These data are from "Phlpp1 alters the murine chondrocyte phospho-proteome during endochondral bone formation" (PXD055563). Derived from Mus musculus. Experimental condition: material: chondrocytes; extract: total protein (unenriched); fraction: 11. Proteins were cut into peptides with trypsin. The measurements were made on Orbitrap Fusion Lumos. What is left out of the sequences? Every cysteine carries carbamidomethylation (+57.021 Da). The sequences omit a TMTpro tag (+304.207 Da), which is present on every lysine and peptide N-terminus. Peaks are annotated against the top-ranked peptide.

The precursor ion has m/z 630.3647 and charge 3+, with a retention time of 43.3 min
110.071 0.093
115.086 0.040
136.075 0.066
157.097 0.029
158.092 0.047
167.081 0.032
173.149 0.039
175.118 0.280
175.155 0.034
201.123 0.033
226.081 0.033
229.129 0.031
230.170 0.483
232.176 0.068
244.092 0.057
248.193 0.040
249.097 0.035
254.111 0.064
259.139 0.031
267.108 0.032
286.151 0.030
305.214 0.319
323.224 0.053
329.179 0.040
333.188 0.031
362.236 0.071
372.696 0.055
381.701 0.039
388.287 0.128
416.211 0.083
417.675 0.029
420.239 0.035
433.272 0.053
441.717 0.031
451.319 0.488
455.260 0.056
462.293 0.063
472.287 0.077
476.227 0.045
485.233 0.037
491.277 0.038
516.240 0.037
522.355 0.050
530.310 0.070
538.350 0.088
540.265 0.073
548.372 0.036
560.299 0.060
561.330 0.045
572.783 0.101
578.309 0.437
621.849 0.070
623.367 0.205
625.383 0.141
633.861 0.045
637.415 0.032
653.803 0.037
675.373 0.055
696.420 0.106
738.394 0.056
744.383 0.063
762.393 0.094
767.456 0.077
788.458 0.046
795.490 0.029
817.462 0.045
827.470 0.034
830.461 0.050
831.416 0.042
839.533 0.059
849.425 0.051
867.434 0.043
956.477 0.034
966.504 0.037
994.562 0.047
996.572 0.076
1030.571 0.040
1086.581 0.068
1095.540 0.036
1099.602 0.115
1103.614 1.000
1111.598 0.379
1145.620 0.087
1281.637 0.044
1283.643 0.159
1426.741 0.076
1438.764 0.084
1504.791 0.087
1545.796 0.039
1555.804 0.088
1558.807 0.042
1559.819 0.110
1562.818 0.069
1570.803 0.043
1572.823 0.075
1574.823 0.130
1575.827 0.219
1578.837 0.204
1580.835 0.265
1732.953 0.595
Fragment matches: 451.32 (y1 +K); 623.37 (y3 +GD); 738.39 (y4 +D); 867.43 (y5 +E); 966.50 (y6 +V); 1095.54 (y7 +E); 362.24 (b1 +G); 462.29 (b3²⁺ +KE); 633.86 (b6²⁺ +VED); 1438.76 (b8 +GD); 849.43 (y5-H2O); 305.21 (whole tag)
Best hit: GKEVEDGDK
Match confidence: 0.90
Error: -0.0 ppm
Backbone bonds with an ion: 7 of 8
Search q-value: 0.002
Protein: Cullin-4A (Cul4a, Q3TCH7)
Taxon: Mus musculus
Another precursor seems to contribute: QQNLPVTR (2+), giving 175.12 (y1); 472.29 (y4); 561.33 (b2); 675.37 (b3); 788.46 (b4); 827.47 (y7)